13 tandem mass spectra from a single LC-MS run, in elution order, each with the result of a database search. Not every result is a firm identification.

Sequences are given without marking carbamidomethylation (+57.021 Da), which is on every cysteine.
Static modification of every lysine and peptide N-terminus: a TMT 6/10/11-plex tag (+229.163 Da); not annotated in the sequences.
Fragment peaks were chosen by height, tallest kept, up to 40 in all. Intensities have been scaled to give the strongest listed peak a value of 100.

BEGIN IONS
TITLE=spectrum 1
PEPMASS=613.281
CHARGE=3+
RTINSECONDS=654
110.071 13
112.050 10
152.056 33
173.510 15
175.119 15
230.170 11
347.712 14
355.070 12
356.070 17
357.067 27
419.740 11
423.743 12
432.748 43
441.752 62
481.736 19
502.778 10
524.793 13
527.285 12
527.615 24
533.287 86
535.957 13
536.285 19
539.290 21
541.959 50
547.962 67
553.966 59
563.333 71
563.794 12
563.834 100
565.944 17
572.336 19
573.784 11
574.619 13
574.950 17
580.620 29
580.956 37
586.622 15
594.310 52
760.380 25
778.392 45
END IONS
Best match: ARPAS[Phospho]TS[Phospho]PSPGAHGR [leaning, 70%]; or ARPAS[Phospho]T[Phospho]SPSPGAHGR [doubtful, 5%]
Positional isomers that this scan does not fully resolve.
Precursor neutral mass: 1836.821 Da
Explained peaks (top candidate): {"110.071": "H immonium", "175.119": "y(1)", "230.170": "tag ion", "347.712": "b(5)-98^2+", "481.736": "b(7)-98^2+", "573.784": "b(9)-98^2+", "580.620": "p-98^3+", "580.956": "p-98^3+ isotope", "594.310": "y(6)", "760.380": "y(8)-18", "778.392": "y(8)"}

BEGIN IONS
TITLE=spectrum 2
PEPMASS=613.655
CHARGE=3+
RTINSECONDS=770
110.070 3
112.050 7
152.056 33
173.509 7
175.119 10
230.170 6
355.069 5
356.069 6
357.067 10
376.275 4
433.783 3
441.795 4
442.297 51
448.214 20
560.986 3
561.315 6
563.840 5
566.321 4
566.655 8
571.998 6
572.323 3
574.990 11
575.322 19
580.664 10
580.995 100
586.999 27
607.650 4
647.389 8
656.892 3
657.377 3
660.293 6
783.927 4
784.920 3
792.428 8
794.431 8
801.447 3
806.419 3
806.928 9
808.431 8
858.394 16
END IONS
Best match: RAKS[Phospho]PTPDGSER [fairly confident, 90%]
Calculated monoisotopic mass: 1837.9453 Da | Protein match: YTH domain-containing protein 1 (YTHDC1, Q96MU7) | Precursor neutral mass: 1837.943 Da
Explained peaks: {"175.119": "y(1)", "230.170": "tag ion", "442.297": "b(4)-98^2+", "448.214": "y(4)", "580.995": "p-98^3+", "607.650": "p-18^3+", "647.389": "b(8)-98^2+", "660.293": "y(6)", "783.927": "b(11)-98^2+", "858.394": "y(8)"}

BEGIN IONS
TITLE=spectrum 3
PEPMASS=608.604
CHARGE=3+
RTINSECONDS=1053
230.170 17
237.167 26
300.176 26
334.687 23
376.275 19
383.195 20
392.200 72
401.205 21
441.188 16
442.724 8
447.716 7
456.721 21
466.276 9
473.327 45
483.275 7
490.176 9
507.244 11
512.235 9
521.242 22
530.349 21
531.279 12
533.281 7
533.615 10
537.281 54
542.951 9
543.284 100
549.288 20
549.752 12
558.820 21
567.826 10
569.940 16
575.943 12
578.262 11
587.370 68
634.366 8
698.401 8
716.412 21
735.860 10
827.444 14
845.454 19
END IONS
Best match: RGSS[Phospho]S[Phospho]DEEGGPK [leaning, 70%]; or RGS[Phospho]SS[Phospho]DEEGGPK [doubtful, 25%]
Positional isomers that this scan does not fully resolve.
Protein match: A-kinase anchor protein 12 (AKAP12, Q02952) | Precursor neutral mass: 1822.790 Da
Explained peaks (top candidate): {"230.170": "tag ion", "237.167": "y(2)^2+", "300.176": "b(4)-98^2+", "376.275": "y(1)", "441.188": "b(6)-98^2+", "473.327": "y(2)", "490.176": "b(6)^2+", "530.349": "y(3)", "575.943": "p-98^3+", "587.370": "y(4)", "698.401": "y(5)-18", "716.412": "y(5)", "827.444": "y(6)-18", "845.454": "y(6)"}

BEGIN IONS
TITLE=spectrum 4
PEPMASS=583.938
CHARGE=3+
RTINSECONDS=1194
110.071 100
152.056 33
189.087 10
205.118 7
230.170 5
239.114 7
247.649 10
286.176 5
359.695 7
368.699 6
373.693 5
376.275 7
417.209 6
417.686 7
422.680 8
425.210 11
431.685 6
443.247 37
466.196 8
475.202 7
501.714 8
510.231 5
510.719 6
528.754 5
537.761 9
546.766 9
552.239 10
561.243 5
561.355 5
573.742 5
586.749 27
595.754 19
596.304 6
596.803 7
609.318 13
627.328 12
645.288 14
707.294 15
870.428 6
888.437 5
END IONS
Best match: GSS[Phospho]PSHSATSVHTSV [leaning, 80%]; or GS[Phospho]SPSHSATSVHTSV [doubtful, 15%]
Positional isomers that this scan does not fully resolve.
Protein match: Phosphatidylinositol-3-phosphate phosphatase MTMR1 (MTMR1, Q13613) | Precursor neutral mass: 1748.792 Da
Explained peaks (top candidate): {"110.071": "H immonium", "189.087": "int TS", "205.118": "y(2)", "230.170": "tag ion", "239.114": "int HT", "422.680": "b(6)-18^2+", "425.210": "y(4)-18", "431.685": "b(6)^2+", "443.247": "b(3)-98", "466.196": "b(7)-18^2+", "475.202": "b(7)^2+", "501.714": "b(8)-18^2+", "510.719": "b(8)^2+", "552.239": "b(9)-18^2+", "561.243": "b(9)^2+", "595.754": "b(10)-18^2+", "627.328": "b(5)-98", "645.288": "b(11)-18^2+", "707.294": "b(5)-18", "870.428": "y(9)-18", "888.437": "y(9)"}

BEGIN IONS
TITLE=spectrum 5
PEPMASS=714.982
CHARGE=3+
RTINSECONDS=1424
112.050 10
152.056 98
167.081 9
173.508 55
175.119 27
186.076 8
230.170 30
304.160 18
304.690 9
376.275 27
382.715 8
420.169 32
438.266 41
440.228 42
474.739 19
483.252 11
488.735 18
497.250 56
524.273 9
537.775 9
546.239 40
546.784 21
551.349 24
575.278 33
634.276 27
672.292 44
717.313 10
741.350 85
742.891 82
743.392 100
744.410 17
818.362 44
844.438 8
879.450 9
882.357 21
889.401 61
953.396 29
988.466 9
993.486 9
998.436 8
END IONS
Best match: AHLGSS[Phospho]DNVATM[Oxidation]SNEER [tentative, 55%]; or AHLGS[Phospho]SDNVATM[Oxidation]SNEER [tentative, 45%]
Positional isomers that this scan does not fully resolve.
Protein match: Soluble lamin-associated protein of 75 kDa (FAM169A, Q9Y6X4) | Precursor neutral mass: 2141.924 Da
Explained peaks (top candidate): {"175.119": "y(1)", "230.170": "tag ion", "304.160": "y(2)", "304.690": "b(4)^2+", "382.715": "b(6)-98^2+", "438.266": "b(2)", "440.228": "b(7)-98^2+", "497.250": "b(8)-98^2+", "546.239": "b(8)^2+", "546.784": "b(9)-98^2+", "551.349": "b(3)", "634.276": "y(5)", "717.313": "y(6)-64", "818.362": "y(7)-64", "879.450": "b(7)-98", "882.357": "y(7)", "889.401": "y(8)-64", "953.396": "y(8)", "988.466": "y(9)-64", "993.486": "b(8)-98"}

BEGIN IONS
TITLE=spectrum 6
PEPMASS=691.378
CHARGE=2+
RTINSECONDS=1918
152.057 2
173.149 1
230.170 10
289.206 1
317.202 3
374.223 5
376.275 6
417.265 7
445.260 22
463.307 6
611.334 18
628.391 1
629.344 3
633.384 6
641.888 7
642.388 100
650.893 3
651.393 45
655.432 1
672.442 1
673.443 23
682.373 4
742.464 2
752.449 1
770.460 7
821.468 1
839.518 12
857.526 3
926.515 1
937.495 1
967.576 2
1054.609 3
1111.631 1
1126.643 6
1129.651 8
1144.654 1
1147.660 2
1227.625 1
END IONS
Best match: SGAPS[Phospho]PLSK [confident, 99%]
Calculated monoisotopic mass: 1380.7420 Da | Protein match: Clathrin coat assembly protein AP180 (SNAP91, O60641) | Precursor neutral mass: 1380.741 Da
Explained peaks: {"230.170": "tag ion", "289.206": "a(1)", "317.202": "b(1)", "374.223": "b(2)", "376.275": "y(1)", "417.265": "a(3)", "445.260": "b(3)", "463.307": "y(2)", "611.334": "b(5)-98", "642.388": "p-98^2+", "655.432": "y(4)-18", "673.443": "y(4)", "682.373": "p-18^2+", "742.464": "y(5)-98", "821.468": "b(7)-98", "839.518": "y(6)-98", "937.495": "y(6)", "967.576": "y(8)-98"}

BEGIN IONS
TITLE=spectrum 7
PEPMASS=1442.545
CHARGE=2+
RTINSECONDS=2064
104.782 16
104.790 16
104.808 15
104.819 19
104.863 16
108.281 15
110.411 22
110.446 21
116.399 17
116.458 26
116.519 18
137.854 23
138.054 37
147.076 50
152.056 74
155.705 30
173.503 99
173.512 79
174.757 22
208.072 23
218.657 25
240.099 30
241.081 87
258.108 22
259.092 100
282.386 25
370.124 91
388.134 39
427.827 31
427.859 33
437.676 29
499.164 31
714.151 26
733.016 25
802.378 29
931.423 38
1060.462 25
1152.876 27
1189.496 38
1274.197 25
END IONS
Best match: EVDQDDEENSEEDEM[Oxidation]DS[Phospho]GTMVR [doubtful, 25%]; or EVDQDDEENS[Phospho]EEDEMDSGTM[Oxidation]VR [doubtful, 10%]; or EVDQDDEENSEEDEM[Oxidation]DSGT[Phospho]MVR [doubtful, 10%]; or EVDQDDEENS[Phospho]EEDEM[Oxidation]DSGTMVR [doubtful, 10%]
Positional isomers that this scan does not fully resolve.
Precursor neutral mass: 2883.075 Da
Explained peaks (top candidate): {"931.423": "b(6)", "1060.462": "b(7)", "1189.496": "b(8)"}

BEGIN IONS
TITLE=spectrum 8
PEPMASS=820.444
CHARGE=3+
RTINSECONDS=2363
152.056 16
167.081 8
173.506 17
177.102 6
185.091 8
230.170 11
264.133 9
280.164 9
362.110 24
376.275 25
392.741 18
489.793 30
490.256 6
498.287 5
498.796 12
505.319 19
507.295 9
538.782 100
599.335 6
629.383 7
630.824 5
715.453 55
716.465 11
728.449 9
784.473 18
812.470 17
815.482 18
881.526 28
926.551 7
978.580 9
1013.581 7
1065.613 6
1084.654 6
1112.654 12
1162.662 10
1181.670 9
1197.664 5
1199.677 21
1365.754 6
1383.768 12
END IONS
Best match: GAARVSPISES[Phospho]VLARLS[Phospho]K [doubtful, 30%]; or GAARVS[Phospho]PISESVLARLS[Phospho]K [doubtful, 20%]
Positional isomers that this scan does not fully resolve.
Precursor neutral mass: 2458.310 Da
Explained peaks (top candidate): {"230.170": "tag ion", "376.275": "y(1)", "489.793": "y(6)-18^2+", "498.796": "y(6)^2+", "599.335": "b(10)^2+", "812.470": "y(4)", "978.580": "y(6)-18", "1197.664": "b(10)", "1365.754": "b(12)-98"}

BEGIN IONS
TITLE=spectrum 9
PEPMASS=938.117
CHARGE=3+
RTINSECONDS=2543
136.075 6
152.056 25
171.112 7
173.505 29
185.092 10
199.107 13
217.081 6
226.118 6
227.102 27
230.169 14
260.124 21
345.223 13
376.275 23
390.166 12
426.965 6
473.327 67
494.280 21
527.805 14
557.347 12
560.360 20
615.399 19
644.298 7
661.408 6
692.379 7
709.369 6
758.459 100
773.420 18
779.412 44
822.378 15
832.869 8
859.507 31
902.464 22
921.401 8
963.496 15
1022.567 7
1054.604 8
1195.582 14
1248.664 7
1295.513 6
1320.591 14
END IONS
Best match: YTPTSPSYS[Phospho]PSSPEYTPTSPK [leaning, 70%]; or YTPTSPSYSPSS[Phospho]PEYTPTSPK [doubtful, 20%]
Positional isomers that this scan does not fully resolve.
Protein match: DNA-directed RNA polymerase II subunit RPB1 (POLR2A, P24928) | Precursor neutral mass: 2811.329 Da
Explained peaks (top candidate): {"136.075": "Y immonium", "171.112": "int TP-28", "185.092": "int SP", "199.107": "int TP", "227.102": "int PE", "230.169": "tag ion", "376.275": "y(1)", "390.166": "int PEY", "473.327": "y(2)", "494.280": "b(2)", "560.360": "y(3)", "661.408": "y(4)", "692.379": "b(4)", "758.459": "y(5)", "779.412": "b(5)", "859.507": "y(6)", "963.496": "b(7)", "1022.567": "y(7)", "1195.582": "b(9)-98", "1248.664": "y(9)"}

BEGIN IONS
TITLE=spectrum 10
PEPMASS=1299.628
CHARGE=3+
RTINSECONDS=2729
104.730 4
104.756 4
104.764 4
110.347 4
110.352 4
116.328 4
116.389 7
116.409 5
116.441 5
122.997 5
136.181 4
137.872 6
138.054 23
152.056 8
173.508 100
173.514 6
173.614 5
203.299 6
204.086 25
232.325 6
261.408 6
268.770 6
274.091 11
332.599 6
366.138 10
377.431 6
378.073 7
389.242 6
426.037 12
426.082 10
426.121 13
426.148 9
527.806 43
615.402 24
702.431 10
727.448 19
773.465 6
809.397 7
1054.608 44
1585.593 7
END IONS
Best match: VGIVEPSSATSGDSDDAAPSGSGTLS[Phospho]STPPSASPAAK [doubtful, 10%]; or VGIVEPSSATSGDSDDAAPSGSGTLSST[Phospho]PPSASPAAK [doubtful, 5%]; or VGIVEPS[Phospho]SATSGDSDDAAPSGSGTLSSTPPSASPAAK [doubtful, 5%]; or VGIVEPSS[Phospho]ATSGDSDDAAPSGSGTLSSTPPSASPAAK [doubtful, 5%]
Positional isomers that this scan does not fully resolve.
Precursor neutral mass: 3895.862 Da
Explained peaks (top candidate): {"527.806": "y(9)^2+", "615.402": "y(4)", "702.431": "y(5)", "727.448": "b(5)", "773.465": "y(6)", "1054.608": "y(9)"}

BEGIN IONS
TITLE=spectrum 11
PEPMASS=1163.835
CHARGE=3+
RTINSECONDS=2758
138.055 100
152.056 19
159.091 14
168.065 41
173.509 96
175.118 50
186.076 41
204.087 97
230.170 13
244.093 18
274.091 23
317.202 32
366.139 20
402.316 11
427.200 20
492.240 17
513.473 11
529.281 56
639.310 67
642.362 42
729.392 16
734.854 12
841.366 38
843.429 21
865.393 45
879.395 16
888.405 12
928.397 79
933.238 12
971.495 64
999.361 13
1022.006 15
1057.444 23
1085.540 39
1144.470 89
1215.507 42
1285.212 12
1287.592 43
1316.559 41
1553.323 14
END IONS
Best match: SPDLSNQNSDQANEEWETASESSDFTSER [confident, 99%]
Calculated monoisotopic mass: 3488.4927 Da | Protein match: Protein PRRC2A (PRRC2A, P48634) | Precursor neutral mass: 3488.483 Da
Explained peaks: {"159.091": "W immonium", "175.118": "y(1)", "230.170": "tag ion", "244.093": "int DQ", "317.202": "b(1)", "492.240": "y(4)", "529.281": "b(3)", "639.310": "y(5)", "642.362": "b(4)", "729.392": "b(5)", "841.366": "y(7)", "928.397": "y(8)", "971.495": "b(7)", "1057.444": "y(9)", "1085.540": "b(8)", "1144.470": "y(10)", "1215.507": "y(11)", "1287.592": "b(10)", "1316.559": "y(12)"}

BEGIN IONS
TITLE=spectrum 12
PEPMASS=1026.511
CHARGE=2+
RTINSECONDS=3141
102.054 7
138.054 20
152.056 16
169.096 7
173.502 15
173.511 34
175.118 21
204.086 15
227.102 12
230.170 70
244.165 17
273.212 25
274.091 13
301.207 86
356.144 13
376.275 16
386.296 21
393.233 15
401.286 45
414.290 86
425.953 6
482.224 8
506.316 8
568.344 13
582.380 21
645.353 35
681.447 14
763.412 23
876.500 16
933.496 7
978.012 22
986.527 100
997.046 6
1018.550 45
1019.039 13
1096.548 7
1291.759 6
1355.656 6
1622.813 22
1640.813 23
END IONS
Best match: YLQEIY[Phospho]NSNNQK [fairly confident, 85%]
Calculated monoisotopic mass: 2051.0131 Da | Protein match: Fibrinogen gamma chain (FGG, P02679) | Precursor neutral mass: 2051.007 Da
Explained peaks: {"102.054": "E immonium", "230.170": "tag ion", "376.275": "y(1)", "393.233": "b(1)", "506.316": "b(2)", "763.412": "b(4)", "876.500": "b(5)", "933.496": "y(6)"}

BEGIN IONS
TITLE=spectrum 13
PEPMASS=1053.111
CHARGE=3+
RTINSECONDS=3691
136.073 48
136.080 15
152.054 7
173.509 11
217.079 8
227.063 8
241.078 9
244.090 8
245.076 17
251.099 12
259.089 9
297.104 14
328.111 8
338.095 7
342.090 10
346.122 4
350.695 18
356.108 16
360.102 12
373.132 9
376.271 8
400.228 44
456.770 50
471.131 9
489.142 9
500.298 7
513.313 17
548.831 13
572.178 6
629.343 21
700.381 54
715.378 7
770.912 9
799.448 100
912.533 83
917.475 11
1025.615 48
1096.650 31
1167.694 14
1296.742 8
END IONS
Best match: AAQEAVLLAAENEESEEDEDEEDDYD [fairly confident, 90%]
Calculated monoisotopic mass: 3156.3105 Da | Protein match: Radial spoke head protein 4 homolog A (RSPH4A, Q5TD94) | Precursor neutral mass: 3156.311 Da
Explained peaks: {"136.073": "Y immonium", "227.063": "int ED-18", "244.090": "int EN", "245.076": "int ED", "259.089": "int EE", "297.104": "y(2)", "328.111": "int EES-18", "342.090": "int DED-18", "346.122": "int EES", "360.102": "int DED", "373.132": "int ENE", "489.142": "int EDED", "500.298": "b(3)", "629.343": "b(4)", "700.381": "b(5)", "799.448": "b(6)", "912.533": "b(7)", "1025.615": "b(8)", "1096.650": "b(9)", "1167.694": "b(10)", "1296.742": "b(11)"}

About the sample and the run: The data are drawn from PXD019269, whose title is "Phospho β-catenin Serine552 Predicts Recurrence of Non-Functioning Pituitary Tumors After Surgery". The sample was taken from Homo sapiens. Phosphoproteomic comparison of non-functioning pituitary neuroendocrine tumours grouped as non-invasive/non-recurrent, invasive and recurrent, aiming to find phosphorylation markers of recurrence after surgery. Tumour lysates were pooled per subgroup, TMT 4-plex labelled, combined, fractionated into 12 fractions and each fraction run in duplicate. SDS lysis of frozen tumour tissue, pooling per subgroup, trypsin digestion, TMT 4-plex labelling, basic pH RP fractionation into 12 fractions, TiO2 phosphopeptide enrichment; nanoLC-MS/MS on Orbitrap Fusion/Velos, HCD, data-dependent. The sample: material: pituitary tumour tissue; clinical group: non-functioning pituitary tumour; extract: TiO2 phosphopeptide enrichment; tmt channels: non-invasive/non-recurrent (126), invasive (127, 129), recurrent (130); fraction: bRPLC fraction 3. Protein digestion was performed with trypsin. Fragmentation method: HCD.